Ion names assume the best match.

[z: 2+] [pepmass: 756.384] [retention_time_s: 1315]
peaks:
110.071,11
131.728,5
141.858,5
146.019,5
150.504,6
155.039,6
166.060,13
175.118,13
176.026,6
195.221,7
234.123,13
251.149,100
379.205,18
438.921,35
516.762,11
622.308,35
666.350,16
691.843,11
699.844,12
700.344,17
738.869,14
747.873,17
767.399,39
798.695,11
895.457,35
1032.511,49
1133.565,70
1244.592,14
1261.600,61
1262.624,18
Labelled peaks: 175.118 is y1 +R; 666.350 is y5; 767.399 is y6 +T; 895.457 is y7 +Q; 1032.511 is y8 +H; 516.762 is y8++; 1133.565 is y9 +T; 699.844 is y11++ +HQ; 251.149 is b2 +LH; 379.205 is b3 +Q; 1244.592 is y10-NH3; 622.308 is y10-H2O++; 747.873 is p-NH3++; 110.071 is H immonium; 700.344 is y11++ iso1
Likeliest peptide: LHQTHQTSLQYR (confidence 0.99)
Elemental formula: C65H102N22O20 | Monoisotopic mass: 1510.7641 Da | Matched intensity: 68% | Bonds covered: 8 of 11 | Neutral mass: 1510.753 Da

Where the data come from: Source species: Homo sapiens. How were the ions fragmented? By HCD.